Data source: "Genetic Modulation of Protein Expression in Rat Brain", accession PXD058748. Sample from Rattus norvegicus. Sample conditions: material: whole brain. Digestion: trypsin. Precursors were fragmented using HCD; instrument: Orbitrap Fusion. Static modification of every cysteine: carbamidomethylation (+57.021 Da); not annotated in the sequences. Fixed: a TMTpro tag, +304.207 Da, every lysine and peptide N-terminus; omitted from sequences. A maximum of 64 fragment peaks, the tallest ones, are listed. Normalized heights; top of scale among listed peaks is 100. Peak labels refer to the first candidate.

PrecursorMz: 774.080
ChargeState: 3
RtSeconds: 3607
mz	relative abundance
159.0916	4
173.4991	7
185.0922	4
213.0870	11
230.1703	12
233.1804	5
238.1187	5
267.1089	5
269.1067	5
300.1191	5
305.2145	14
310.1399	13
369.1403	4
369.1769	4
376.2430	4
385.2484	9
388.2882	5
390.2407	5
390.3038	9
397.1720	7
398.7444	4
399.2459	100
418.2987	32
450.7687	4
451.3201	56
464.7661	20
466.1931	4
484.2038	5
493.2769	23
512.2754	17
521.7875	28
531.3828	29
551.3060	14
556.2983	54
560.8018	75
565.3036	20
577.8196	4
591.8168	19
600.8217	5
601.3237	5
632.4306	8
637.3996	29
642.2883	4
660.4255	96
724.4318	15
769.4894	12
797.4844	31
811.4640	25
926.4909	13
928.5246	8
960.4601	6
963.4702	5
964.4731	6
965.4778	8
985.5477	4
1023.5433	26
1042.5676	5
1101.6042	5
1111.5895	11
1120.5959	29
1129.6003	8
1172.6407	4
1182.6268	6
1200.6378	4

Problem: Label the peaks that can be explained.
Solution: 451.32 y1, 637.40 y2, 724.43 y3, 811.46 y4, 926.49 y5, 1023.54 y6, 512.28 y6++, 1120.60 y7, 560.80 y7++, 418.30 b1, 531.38 b2, 660.43 b3, 797.48 b4, 399.25 b4++, 928.52 b5, 464.77 b5++, 985.55 b6, 493.28 b6++, 1042.57 b7, 521.79 b7++, 1129.60 b8, 565.30 b8++, 1200.64 b9, 600.82 b9++, 390.24 b4-H2O++, 1111.59 b8-H2O, 556.30 b8-H2O++, 1182.63 b9-H2O, 591.82 b9-H2O++, 390.30 a1, 632.43 a3, 769.49 a4, 1101.60 a8, 1172.64 a9, 185.09 internal PD-CO, 213.09 internal PD, 267.11 internal EH, 269.11 internal HM, 300.12 internal PDS, 310.14 internal PPD, 397.17 internal PPDS, 484.20 internal PPDSS, 159.09 immonium W, 305.21 tag ion, 601.32 b9++ iso1

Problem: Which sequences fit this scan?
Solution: LLEHMGGSAPPDSSWK
Estimated probability: 99%
Lower-ranked matches: nothing close